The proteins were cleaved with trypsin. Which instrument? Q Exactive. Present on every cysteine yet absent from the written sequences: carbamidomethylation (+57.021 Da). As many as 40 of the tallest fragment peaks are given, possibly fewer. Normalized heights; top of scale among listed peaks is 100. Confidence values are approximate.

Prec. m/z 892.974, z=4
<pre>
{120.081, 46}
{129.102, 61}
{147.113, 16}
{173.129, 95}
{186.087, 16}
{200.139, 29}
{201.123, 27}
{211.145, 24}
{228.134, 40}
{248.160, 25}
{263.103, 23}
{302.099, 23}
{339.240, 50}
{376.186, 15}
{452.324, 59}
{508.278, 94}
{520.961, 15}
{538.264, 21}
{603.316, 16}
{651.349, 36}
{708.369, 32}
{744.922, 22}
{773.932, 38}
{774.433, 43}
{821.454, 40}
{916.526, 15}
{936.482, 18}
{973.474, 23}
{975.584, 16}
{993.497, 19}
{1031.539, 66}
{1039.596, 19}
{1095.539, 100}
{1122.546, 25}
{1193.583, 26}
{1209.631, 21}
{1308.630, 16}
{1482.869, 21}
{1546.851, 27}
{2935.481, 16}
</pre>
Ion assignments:
147.11  y1 +K
248.16  y2 +T
508.28  y4 +PY
1095.54  y9
1546.85  y13
773.93  y13++
201.12  b2 +SI
538.26  b5 +EAH
651.35  b6 +I
708.37  b7 +G
821.45  b8 +I
936.48  b9 +N(deam)
993.50  b10 +G
1122.55  b11 +E
1193.58  b12 +A
129.10  y1-H2O
1031.54  y9-CH4SO
1482.87  y13-CH4SO
173.13  a2
186.09  int(AN)
200.14  int(NL-CO)
211.15  int(IP)
228.13  int(NL)
263.10  int(DF)
302.10  int(N(deam)GE)
339.24  int(PLK)
376.19  int(LDF)
452.32  int(IPLK)
120.08  imm F
774.43  y13++ iso1
Sequences that fit:
- SIEAHIGIN(deam)GEANLDFLNIPLKIPEM(ox)TLPYTK [90%]
Molecular formula: C162H258N38O50S | Calculated monoisotopic mass: 3567.8535 Da | Matched intensity: 87% | Backbone bonds with an ion: 14 of 31 | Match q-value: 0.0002